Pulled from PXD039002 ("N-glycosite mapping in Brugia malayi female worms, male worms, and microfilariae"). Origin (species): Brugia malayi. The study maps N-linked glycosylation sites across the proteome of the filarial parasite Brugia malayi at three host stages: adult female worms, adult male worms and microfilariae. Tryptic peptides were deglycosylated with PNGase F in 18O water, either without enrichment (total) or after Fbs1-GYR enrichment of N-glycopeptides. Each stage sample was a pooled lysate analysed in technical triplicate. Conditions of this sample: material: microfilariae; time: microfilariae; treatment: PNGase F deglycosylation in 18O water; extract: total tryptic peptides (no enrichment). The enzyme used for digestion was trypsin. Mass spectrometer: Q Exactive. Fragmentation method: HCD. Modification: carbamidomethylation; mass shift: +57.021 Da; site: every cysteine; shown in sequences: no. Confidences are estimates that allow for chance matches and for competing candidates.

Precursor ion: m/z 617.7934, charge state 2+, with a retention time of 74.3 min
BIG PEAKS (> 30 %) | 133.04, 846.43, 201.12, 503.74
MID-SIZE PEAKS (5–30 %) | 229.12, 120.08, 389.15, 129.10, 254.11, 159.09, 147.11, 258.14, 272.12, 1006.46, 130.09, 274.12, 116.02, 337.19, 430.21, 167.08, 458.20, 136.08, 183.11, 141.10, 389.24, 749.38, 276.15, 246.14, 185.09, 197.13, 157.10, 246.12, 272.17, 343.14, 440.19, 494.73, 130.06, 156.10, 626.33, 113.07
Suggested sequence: DLCPSSWIEK (99%)
Chemical formula: C54H83N13O18S
Calculated monoisotopic mass: 1233.5700 Da
Precursor error: +1.8 ppm
Cleavages seen: 6 of 9
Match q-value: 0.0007
Source protein: Bm9751 (Bm9751, A0A1I9G6X3)
Location: 114-123
Organism: Brugia malayi
Stretches of unproven order: D1-L2, S5-W7
What each peak is:
* 133.04 = imm. C(cam)
* 846.43 = y7
* 201.12 = a2
* 503.74 = y8^2
* 229.12 = b2
* 389.15 = b3
* 129.10 = y1-H2O
* 254.11 = PSS-H2O internal
* 159.09 = imm. W
* 147.11 = y1
* 258.14 = y2-H2O
* 272.12 = PSS internal
* 1006.46 = y8
* 130.09 = y1-NH3
* 274.12 = SW internal
* 167.08 = PS-H2O internal
* 458.20 = LCPS internal
* 389.24 = y3
* 749.38 = y6
* 276.15 = y2
* 185.09 = PS internal
* 157.10 = PS-CO internal
* 246.12 = SW-CO internal
* 494.73 = y8-H2O^2